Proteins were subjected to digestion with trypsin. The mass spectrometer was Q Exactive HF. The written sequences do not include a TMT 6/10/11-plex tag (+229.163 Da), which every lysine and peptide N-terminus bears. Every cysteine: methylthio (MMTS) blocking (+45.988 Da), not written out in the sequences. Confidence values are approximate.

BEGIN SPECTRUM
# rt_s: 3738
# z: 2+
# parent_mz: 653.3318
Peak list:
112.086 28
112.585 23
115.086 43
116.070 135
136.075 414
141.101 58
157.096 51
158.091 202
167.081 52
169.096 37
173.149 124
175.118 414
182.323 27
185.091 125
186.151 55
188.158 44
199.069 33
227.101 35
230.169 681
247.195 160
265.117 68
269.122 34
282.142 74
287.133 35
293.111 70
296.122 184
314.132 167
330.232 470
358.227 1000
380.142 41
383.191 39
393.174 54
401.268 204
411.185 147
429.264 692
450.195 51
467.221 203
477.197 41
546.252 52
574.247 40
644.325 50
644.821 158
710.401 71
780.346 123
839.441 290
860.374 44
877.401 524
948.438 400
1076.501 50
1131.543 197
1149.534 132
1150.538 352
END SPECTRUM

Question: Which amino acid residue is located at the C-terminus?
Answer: Arginine, i.e. R.

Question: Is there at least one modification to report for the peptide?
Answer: No, there is none to report.

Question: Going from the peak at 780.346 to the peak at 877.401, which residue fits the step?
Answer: The observed gap, 97.055, agrees with the residue mass of proline (P), 97.053.

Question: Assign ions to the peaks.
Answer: Imm-R-NH3 (112.086), Imm-Y (136.075), AP-CO internal (141.101), PS-CO internal (157.096), y1-NH3 (158.091), PS-H2O internal (167.081), AP internal (169.096), y1 (175.118), PS internal (185.091), whole tag (230.169), EY-CO internal (265.117), PPS internal (282.142), y2-NH3 (287.133), EY internal (293.111), PSE-H2O internal (296.122), PSE internal (314.132), a1 (330.232), b1 (358.227), SEY internal (380.142), a2 (401.268), PPSE internal (411.185), b2 (429.264), y3-NH3 (450.195), y3 (467.221), PSEY internal (477.197), PPSEY internal (574.247), p-H2O 2+ (644.325), p-NH3 2+ (644.821), b5 (710.401), y6 (780.346), b6 (839.441), y7-NH3 (860.374), y7 (877.401), y8 (948.438), b8 (1131.543)

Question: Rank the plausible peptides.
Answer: QAPPSEYER
Confidence: firm

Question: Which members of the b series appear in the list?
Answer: b1, b2, b5, b6 and b8.